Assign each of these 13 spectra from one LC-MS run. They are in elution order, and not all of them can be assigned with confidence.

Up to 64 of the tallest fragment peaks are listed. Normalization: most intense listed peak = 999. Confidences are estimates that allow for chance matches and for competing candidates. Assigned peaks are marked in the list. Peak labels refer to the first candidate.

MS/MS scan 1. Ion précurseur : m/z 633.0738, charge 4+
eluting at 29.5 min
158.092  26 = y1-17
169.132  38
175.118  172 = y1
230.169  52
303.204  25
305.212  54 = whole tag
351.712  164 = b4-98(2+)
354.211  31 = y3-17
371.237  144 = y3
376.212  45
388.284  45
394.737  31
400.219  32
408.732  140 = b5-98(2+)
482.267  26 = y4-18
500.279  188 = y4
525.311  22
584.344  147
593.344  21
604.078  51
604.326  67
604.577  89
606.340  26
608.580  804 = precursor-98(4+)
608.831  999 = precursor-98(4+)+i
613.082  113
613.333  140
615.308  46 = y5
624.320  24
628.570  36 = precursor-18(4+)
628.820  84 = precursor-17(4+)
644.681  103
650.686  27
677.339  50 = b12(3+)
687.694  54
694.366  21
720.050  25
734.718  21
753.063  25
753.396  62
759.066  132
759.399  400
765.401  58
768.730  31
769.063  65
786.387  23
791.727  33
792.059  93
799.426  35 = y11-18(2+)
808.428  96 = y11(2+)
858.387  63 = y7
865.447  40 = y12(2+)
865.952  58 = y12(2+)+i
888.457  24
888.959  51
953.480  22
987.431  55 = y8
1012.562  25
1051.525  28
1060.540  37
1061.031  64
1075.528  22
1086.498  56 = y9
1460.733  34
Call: (+304.21)-RTAS(+79.97)NPK(+304.21)VENEDEPVR
Est. probability: 85%
Next best: (+304.21)-RT(+79.97)ASNPK(+304.21)VENEDEPVR, 15%
Positional isomers that this scan does not fully resolve.
Share of listed intensity explained: 58%
Residues whose order the peaks leave open: R1-S4, P6-K7, N10-E11, P14-V15

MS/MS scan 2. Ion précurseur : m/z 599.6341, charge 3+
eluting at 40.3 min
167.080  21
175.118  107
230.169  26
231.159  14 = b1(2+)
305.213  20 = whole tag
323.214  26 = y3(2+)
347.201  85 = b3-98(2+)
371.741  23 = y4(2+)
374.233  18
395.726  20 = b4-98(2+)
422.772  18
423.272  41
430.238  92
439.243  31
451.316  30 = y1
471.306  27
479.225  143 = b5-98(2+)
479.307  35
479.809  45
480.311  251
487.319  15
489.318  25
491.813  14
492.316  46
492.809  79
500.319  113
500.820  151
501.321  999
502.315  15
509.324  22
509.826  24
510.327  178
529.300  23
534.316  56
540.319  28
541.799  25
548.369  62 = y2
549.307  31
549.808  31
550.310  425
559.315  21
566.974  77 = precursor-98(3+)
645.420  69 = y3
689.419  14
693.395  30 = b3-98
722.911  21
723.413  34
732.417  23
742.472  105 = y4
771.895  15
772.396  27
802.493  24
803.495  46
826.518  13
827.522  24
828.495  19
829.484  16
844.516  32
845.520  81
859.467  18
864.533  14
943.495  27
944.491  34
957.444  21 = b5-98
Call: (+304.21)-RYS(+79.97)PS(+79.97)PPPK(+304.21)
Est. probability: 99%
Next best: nothing close
Share of listed intensity explained: 17%
Residues whose order the peaks leave open: Y2-S5

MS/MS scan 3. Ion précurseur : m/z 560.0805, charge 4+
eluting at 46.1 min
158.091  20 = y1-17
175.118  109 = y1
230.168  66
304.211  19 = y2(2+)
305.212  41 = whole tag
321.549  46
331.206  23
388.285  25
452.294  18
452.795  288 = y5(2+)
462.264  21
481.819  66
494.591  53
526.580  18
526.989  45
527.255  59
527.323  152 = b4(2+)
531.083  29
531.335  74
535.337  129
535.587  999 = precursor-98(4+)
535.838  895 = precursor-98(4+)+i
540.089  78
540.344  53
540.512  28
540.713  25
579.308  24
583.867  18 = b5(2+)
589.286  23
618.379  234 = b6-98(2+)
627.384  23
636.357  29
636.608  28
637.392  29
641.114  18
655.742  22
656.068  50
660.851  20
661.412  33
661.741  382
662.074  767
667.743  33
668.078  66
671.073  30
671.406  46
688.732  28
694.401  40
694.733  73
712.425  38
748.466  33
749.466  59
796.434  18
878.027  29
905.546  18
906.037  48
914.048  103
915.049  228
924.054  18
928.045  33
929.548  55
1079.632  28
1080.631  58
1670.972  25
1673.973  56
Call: (+304.21)-SK(+304.21)TQLS(+79.97)PSIK(+304.21)R
Est. probability: 99%
Next best: nothing close
Share of listed intensity explained: 44%
Residues whose order the peaks leave open: S1-Q4, P7-I9

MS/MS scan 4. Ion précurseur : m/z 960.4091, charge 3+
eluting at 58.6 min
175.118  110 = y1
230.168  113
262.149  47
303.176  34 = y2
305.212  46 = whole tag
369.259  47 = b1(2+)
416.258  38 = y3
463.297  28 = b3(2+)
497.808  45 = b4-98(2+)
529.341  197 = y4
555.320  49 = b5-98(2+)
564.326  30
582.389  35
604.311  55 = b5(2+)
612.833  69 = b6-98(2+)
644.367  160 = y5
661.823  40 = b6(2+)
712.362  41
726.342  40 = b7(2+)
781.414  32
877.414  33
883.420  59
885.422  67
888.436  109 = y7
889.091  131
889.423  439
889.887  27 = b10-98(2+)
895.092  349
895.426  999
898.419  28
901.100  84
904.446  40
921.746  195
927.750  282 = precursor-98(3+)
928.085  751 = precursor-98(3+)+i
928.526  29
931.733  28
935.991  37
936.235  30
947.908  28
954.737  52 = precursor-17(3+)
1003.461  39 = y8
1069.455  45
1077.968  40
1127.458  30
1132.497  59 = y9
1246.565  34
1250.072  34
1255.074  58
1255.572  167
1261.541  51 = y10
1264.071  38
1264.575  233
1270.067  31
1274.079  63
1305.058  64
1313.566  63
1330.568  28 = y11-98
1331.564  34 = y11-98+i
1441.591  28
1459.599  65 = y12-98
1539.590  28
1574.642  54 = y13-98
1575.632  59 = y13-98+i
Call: (+304.21)-K(+304.21)TSS(+79.97)DDES(+79.97)EEDEDDLLQR
Est. probability: 75%
Next best: (+304.21)-K(+304.21)TS(+79.97)SDDES(+79.97)EEDEDDLLQR, 15%; (+304.21)-K(+304.21)T(+79.97)SSDDES(+79.97)EEDEDDLLQR, 5%
Positional isomers that this scan does not fully resolve.

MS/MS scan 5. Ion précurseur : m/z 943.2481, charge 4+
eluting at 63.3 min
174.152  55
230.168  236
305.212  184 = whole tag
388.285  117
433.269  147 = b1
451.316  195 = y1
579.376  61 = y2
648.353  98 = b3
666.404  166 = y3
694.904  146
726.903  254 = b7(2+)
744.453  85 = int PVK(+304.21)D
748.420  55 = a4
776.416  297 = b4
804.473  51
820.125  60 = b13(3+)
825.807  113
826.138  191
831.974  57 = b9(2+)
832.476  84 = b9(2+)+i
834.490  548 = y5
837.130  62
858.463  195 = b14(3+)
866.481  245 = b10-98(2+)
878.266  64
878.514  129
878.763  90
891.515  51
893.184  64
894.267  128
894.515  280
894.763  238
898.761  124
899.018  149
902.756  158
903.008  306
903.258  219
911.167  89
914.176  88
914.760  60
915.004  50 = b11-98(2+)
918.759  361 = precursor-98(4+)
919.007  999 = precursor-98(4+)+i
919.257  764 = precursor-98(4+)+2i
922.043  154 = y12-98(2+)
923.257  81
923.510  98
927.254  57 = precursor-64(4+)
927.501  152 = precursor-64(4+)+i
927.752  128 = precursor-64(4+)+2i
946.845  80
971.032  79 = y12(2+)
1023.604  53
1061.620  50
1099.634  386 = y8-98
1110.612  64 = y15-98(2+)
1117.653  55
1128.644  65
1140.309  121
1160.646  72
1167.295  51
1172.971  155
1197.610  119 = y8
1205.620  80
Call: (+304.21)-QSQQPM(+15.99)K(+304.21)PIS(+79.97)PVK(+304.21)DPVS(+79.97)PASQK(+304.21)
Est. probability: 99%
Next best: nothing close
Share of listed intensity explained: 59%
Residues whose order the peaks leave open: S2-Q3, P5-K7, P8-I9, P11-K13, P15-S17, P18-A19

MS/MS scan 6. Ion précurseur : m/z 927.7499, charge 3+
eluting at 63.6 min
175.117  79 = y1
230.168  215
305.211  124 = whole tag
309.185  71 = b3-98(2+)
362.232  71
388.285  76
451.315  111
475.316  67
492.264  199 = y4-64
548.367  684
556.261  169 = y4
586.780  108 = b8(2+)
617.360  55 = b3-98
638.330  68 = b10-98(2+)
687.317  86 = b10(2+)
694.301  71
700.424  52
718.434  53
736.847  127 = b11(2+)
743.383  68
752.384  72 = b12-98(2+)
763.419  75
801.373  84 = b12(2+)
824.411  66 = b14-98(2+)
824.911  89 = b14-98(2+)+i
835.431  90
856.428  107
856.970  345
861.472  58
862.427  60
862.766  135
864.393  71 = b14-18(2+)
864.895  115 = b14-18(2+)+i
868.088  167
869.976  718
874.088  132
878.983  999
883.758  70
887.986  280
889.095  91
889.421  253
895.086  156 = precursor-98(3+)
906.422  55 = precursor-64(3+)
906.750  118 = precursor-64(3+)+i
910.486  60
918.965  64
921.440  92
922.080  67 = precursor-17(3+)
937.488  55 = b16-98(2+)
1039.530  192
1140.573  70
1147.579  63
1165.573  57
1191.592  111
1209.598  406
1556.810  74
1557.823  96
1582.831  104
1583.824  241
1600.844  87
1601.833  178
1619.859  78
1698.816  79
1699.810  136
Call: (+304.21)-RSS(+79.97)AGSLESNVEGSIISS(+79.97)PHM(+15.99)R
Est. probability: 25%
Next best: (+304.21)-RS(+79.97)SAGSLESNVEGSIISS(+79.97)PHM(+15.99)R, 20%; (+304.21)-RSSAGS(+79.97)LESNVEGSIISS(+79.97)PHM(+15.99)R, 10%; (+304.21)-RSS(+79.97)AGSLESNVEGSIIS(+79.97)SPHM(+15.99)R, 5%
Positional isomers that this scan does not fully resolve.

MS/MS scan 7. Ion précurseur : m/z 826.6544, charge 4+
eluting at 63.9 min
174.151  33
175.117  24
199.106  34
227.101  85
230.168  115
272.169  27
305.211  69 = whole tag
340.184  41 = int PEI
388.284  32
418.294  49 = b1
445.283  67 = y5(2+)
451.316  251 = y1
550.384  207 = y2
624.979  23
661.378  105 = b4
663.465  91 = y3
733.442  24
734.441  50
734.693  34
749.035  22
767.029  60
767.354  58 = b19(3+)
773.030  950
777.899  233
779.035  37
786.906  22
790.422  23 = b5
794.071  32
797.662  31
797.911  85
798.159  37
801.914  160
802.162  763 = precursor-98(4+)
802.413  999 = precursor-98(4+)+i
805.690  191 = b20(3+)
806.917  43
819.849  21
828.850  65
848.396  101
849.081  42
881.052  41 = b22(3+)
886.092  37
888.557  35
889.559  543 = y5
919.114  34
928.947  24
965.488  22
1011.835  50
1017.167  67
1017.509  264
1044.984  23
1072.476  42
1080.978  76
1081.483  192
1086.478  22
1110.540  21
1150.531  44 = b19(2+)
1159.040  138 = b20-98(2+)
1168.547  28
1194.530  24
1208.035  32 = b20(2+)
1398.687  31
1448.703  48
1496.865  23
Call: (+304.21)-LGADES(+79.97)EEEGRRGSLSNAGDPEIVK(+304.21)
Est. probability: 45%
Next best: (+304.21)-LGADESEEEGRRGS(+79.97)LSNAGDPEIVK(+304.21), 20%; (+304.21)-LGADESEEEGRRGSLS(+79.97)NAGDPEIVK(+304.21), 20%
Positional isomers that this scan does not fully resolve.

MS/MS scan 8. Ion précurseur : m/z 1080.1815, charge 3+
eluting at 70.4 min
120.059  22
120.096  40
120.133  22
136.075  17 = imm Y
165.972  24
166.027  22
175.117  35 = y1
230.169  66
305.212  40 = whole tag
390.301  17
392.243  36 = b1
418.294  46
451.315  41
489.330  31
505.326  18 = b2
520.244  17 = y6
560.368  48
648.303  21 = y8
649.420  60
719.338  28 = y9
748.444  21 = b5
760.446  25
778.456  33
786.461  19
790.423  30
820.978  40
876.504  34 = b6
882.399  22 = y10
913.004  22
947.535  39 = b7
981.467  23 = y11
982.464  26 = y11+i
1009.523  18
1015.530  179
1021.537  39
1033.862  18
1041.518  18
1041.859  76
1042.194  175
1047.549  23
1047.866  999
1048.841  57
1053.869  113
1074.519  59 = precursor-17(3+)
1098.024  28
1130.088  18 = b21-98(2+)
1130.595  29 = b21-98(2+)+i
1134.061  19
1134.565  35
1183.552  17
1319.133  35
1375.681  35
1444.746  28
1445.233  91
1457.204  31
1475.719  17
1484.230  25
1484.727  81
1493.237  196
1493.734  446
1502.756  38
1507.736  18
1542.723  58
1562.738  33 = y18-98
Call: (+304.21)-SLGSVQAPSYGARPVSSAAS(+79.97)VYAGAGGSGSR
Est. probability: 40%
Next best: (+304.21)-SLGSVQAPSYGARPVSS(+79.97)AASVYAGAGGSGSR, 25%; (+304.21)-SLGSVQAPSYGARPVS(+79.97)SAASVYAGAGGSGSR, 20%
Positional isomers that this scan does not fully resolve.

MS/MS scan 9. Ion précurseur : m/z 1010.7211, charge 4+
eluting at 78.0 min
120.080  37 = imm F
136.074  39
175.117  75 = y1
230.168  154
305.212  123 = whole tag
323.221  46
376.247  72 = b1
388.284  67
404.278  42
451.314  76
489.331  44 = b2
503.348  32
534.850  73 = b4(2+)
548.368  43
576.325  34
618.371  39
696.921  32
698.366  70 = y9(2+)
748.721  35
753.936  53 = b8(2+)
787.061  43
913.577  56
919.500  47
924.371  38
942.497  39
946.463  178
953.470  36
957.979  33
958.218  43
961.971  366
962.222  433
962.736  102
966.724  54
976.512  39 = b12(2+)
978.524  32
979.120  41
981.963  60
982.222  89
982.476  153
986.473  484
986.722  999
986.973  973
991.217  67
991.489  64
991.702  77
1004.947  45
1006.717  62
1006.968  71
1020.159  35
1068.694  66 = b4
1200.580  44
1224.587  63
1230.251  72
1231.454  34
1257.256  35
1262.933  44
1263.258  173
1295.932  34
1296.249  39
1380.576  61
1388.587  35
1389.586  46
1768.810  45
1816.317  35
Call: (+304.21)-ALFK(+304.21)PPEDSQDDES(+79.97)DS(+79.97)DAEEEQTTK(+304.21)R
Est. probability: 50%
Next best: (+304.21)-ALFK(+304.21)PPEDS(+79.97)QDDESDS(+79.97)DAEEEQTTK(+304.21)R, 15%; (+304.21)-ALFK(+304.21)PPEDS(+79.97)QDDES(+79.97)DSDAEEEQTTK(+304.21)R, 15%
Positional isomers that this scan does not fully resolve.

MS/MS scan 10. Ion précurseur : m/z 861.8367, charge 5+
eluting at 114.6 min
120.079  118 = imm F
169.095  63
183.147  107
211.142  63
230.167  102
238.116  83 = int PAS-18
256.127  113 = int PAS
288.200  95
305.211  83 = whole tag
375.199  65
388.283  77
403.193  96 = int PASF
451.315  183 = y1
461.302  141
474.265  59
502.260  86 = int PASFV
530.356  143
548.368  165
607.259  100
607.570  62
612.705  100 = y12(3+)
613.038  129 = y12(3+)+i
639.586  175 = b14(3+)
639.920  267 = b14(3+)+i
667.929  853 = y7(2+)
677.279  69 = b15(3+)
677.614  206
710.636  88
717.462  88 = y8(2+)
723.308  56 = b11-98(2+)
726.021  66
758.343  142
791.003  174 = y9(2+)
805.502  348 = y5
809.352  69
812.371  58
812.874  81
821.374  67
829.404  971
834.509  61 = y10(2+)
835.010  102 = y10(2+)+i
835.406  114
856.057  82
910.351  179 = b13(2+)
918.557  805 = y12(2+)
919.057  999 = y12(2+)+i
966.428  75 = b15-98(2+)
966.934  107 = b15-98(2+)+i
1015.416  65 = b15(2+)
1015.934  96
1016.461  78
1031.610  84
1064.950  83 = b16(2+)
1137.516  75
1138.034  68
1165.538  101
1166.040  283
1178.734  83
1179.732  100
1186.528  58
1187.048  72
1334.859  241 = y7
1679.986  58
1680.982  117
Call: (+304.21)-RHDSSGS(+79.97)GHS(+79.97)AFEPLVANGVPASFVPK(+304.21)PGSLK(+304.21)
Est. probability: 20%
Next best: (+304.21)-RHDSS(+79.97)GS(+79.97)GHSAFEPLVANGVPASFVPK(+304.21)PGSLK(+304.21), 15%; (+304.21)-RHDSS(+79.97)GSGHS(+79.97)AFEPLVANGVPASFVPK(+304.21)PGSLK(+304.21), 15%; (+304.21)-RHDS(+79.97)SGS(+79.97)GHSAFEPLVANGVPASFVPK(+304.21)PGSLK(+304.21), 15%
Positional isomers that this scan does not fully resolve.

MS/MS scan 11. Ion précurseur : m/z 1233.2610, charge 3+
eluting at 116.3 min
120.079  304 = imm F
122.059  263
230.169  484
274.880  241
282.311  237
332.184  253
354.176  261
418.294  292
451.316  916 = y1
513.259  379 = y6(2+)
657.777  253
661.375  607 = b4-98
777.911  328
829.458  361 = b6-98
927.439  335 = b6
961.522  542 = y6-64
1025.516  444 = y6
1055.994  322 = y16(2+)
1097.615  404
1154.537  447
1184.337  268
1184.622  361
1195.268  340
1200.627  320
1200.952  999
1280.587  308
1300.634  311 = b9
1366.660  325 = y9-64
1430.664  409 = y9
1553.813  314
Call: (+304.21)-STS(+79.97)VPAPYISVTPDASPNVFEEPESNM(+15.99)K(+304.21)
Est. probability: 55%
Next best: (+304.21)-S(+79.97)TSVPAPYISVTPDASPNVFEEPESNM(+15.99)K(+304.21), 20%; (+304.21)-ST(+79.97)SVPAPYISVTPDASPNVFEEPESNM(+15.99)K(+304.21), 15%
Positional isomers that this scan does not fully resolve.

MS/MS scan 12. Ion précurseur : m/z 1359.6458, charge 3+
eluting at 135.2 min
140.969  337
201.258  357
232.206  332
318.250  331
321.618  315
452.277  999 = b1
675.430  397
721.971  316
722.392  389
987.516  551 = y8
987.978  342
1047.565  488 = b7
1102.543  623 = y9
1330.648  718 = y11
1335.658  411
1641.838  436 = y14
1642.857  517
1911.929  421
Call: (+304.21)-FPGDQVVNGAGPELSTGPSPGS(+79.97)PTLDIDQSIEQLNR
Est. probability: 35%
Next best: (+304.21)-FPGDQVVNGAGPELSTGPS(+79.97)PGSPTLDIDQSIEQLNR, 15%
Positional isomers that this scan does not fully resolve.

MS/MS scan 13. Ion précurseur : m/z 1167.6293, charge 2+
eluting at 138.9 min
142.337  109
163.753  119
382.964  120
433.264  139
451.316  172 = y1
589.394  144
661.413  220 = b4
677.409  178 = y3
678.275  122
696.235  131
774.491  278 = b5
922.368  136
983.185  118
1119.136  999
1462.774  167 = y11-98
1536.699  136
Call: (+304.21)-SLGVLPFTLNSGS(+79.97)PEK(+304.21)
Est. probability: 65%
Next best: (+304.21)-SLGVLPFTLNS(+79.97)GSPEK(+304.21), 15%; (+304.21)-SLGVLPFT(+79.97)LNSGSPEK(+304.21), 5%
Positional isomers that this scan does not fully resolve.

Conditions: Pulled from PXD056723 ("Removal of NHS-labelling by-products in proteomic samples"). Organisms in this study: Homo sapiens and Bos taurus. Sample conditions: strain: Expi293; material: cell line tryptic peptides; treatment: pooled quench conditions; extract: phosphopeptide enriched (Zr IMAC); pooled channels: Tris, hydroxylamine, methylamine quench. Digestion protease: trypsin. The instrument in this experiment was Orbitrap Ascend; ions were fragmented by HCD.